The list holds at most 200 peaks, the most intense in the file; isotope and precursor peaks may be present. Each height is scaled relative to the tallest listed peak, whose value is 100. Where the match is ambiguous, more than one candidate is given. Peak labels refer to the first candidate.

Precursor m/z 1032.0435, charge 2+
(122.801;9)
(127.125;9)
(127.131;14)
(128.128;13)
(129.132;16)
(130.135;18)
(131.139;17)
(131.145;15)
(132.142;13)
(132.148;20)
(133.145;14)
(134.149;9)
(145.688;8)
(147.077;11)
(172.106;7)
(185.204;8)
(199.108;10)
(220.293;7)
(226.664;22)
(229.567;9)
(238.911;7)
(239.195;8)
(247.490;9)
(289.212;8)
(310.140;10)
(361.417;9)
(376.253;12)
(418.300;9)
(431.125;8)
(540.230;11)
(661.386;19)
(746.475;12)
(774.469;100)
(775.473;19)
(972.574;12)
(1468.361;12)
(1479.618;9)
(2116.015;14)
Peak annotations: y1+ at 147.077; b1+ at 418.300; b3+ at 661.386; b4+ at 774.469; b6+ at 972.574; a4+ at 746.475; int(PT) at 199.108; reporter ion at 127.125; reporter ion at 127.131; reporter ion at 128.128; reporter ion at 129.132; reporter ion at 130.135; reporter ion at 131.139; reporter ion at 131.145; reporter ion at 132.142; reporter ion at 132.148; reporter ion at 133.145; reporter ion at 134.149; b4+ M+1 at 775.473
Likeliest peptide: (+304.21)-INELPTEETEIMIVQ (strong, 90%)
Chemical formula: C84[13C]7H152N18[15N]2O31S
Calculated monoisotopic mass: 2062.0829 Da
Precursor error: -5.0 ppm
Share of listed intensity explained: 65%
Backbone bonds with an ion: 5 of 14
From protein: Bromodomain-containing protein 4 (BRD4, O60885)
Precursor neutral mass: 2062.072 Da
Peptide ends: one end was not made by the enzyme
Stretches of unproven order: N2-E3, P5-T6, E7-V14

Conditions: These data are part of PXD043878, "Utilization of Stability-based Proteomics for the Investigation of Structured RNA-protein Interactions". Species of origin: Homo sapiens. Sample details: strain: LNCaP; material: nuclear lysate. Enzyme used for proteolysis: trypsin. Instrument used: Orbitrap Exploris 480. Fragmentation used: HCD.